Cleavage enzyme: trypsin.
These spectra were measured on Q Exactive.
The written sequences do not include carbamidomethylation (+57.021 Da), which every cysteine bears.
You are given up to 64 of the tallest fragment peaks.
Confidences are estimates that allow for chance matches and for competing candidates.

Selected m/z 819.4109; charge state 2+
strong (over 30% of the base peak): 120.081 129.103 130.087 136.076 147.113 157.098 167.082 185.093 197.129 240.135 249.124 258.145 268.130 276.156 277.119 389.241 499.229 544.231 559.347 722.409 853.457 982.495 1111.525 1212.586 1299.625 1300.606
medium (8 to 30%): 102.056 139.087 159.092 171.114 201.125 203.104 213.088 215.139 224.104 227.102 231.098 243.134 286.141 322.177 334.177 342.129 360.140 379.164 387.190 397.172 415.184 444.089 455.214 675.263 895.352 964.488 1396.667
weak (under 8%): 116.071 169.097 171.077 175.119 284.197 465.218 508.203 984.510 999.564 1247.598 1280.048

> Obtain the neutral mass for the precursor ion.
By the relation M = (m/z − 1.00728) × 2, M is 1636.807 Da.

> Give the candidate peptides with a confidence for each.
QIPSTEEMYGILEK
Chance of being right: 99%

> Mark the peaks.
147.113 is y1 +K | 276.156 is y2 +E | 389.241 is y3 +L | 559.347 is y5 +GI | 722.409 is y6 +Y | 853.457 is y7 +M | 982.495 is y8 +E | 1212.586 is y10 +TE | 1299.625 is y11 +S | 1396.667 is y12 +P | 129.103 is y1-H2O | 130.087 is y1-NH3 | 258.145 is y2-H2O | 964.488 is y8-H2O | 322.177 is b3-NH3 | 157.098 is PS-CO internal | 167.082 is PS-H2O internal | 171.114 is GI internal | 185.093 is PS internal | 203.104 is TE-CO internal | 213.088 is TE-H2O internal | 215.139 is LE-CO internal | 231.098 is TE internal | 243.134 is LE internal | 268.130 is PST-H2O internal | 284.197 is GIL internal | 286.141 is PST internal | 334.177 is YGI internal | 342.129 is TEE-H2O internal | 360.140 is TEE internal | 415.184 is PSTE internal | 465.218 is MYGI internal | 544.231 is PSTEE internal | 675.263 is PSTEEM internal | 102.056 is Imm-E | 136.076 is Imm-Y

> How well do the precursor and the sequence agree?
Expected m/z 819.4082; deviation +3.3 ppm.

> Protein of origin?
Uncharacterized protein TP-0789 domain-containing protein (HMPREF9195_02082, A0AA87NL71, Treponema medium), residues 29 to 42.

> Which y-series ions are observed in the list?
y1, y2, y3, y5, y6, y7, y8, y10, y11 and y12.

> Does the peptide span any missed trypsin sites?
Missed cleavages: none.